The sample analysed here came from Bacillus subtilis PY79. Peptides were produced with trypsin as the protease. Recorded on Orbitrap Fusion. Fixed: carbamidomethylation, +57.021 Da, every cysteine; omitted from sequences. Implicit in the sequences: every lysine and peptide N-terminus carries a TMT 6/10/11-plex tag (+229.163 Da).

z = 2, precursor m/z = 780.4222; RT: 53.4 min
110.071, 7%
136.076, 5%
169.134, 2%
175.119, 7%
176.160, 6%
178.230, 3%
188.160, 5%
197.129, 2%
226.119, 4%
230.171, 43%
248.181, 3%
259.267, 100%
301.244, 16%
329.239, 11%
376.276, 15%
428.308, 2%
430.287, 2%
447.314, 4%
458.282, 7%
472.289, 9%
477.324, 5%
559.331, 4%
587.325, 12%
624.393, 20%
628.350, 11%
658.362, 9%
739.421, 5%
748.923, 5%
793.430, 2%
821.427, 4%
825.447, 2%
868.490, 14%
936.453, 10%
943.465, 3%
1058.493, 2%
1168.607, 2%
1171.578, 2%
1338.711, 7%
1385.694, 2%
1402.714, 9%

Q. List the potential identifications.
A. {"VEEAYN(+0.98)FTK": "99%"}

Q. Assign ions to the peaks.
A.
136.076  Imm-Y
230.171  whole tag
301.244  a1+
329.239  b1+
376.276  y1+
430.287  a2+
458.282  b2+
477.324  y2+
559.331  a3+
587.325  b3+
624.393  y3+
658.362  b4+
739.421  y4+
793.430  a5+
821.427  b5+
936.453  b6+